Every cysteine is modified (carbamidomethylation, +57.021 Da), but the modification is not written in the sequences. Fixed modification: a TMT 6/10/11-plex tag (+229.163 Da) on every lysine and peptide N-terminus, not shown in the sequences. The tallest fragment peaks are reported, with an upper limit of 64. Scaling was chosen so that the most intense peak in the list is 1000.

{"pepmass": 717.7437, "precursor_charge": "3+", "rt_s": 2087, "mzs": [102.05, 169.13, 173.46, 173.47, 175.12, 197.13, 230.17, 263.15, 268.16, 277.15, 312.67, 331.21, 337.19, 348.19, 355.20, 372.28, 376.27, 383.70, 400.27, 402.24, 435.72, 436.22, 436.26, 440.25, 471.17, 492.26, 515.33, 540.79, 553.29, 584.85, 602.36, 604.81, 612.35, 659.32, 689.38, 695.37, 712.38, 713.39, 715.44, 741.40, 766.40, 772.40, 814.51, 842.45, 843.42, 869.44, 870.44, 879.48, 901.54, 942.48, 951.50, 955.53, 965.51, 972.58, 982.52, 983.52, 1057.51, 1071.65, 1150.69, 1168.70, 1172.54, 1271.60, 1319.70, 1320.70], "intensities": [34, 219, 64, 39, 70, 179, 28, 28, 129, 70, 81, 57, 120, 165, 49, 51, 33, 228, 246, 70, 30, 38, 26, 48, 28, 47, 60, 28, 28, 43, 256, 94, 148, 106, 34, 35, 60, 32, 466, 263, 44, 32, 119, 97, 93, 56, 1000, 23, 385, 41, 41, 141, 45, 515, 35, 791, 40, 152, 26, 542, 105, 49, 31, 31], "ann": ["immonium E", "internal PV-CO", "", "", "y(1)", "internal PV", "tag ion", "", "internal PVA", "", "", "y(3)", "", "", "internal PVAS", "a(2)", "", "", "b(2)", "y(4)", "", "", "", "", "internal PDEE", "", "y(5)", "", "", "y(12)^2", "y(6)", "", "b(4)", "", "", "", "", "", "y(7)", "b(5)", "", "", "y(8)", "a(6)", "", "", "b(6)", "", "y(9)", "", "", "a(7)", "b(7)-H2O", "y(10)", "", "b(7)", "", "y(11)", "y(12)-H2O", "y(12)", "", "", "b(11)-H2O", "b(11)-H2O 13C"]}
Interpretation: GIPDEELPVASVLSIAGVR, secure
Elemental formula: C93[13C]4H164N23[15N]O30 | Monoisotopic mass: 2150.2150 Da | Precursor mass error: -2.6 ppm | Share of listed intensity explained: 76% | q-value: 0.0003 | Protein: Microbial-type PARG catalytic domain-containing protein (CTHT_0039700, G0S4C6) | Taxon: Chaetomium thermophilum | Observed mass: 2150.209 Da
Probable co-eluting peptide: EGHAAALVDDVMYIFGGR, 3+, precursor 717.37. Ions: 553.29 = b(3); 695.37 = b(5); 712.38 = y(6); 766.40 = b(6); 879.48 = b(7); 942.48 = y(8); 1057.51 = y(9); 1172.54 = y(10); 1271.60 = y(11)

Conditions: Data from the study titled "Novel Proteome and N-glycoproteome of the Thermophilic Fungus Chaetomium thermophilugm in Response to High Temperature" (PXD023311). Organism: Thermochaetoides thermophila. Peptides were generated by digestion with trypsin. Spectra were acquired by HCD fragmentation; the instrument was Q Exactive Plus.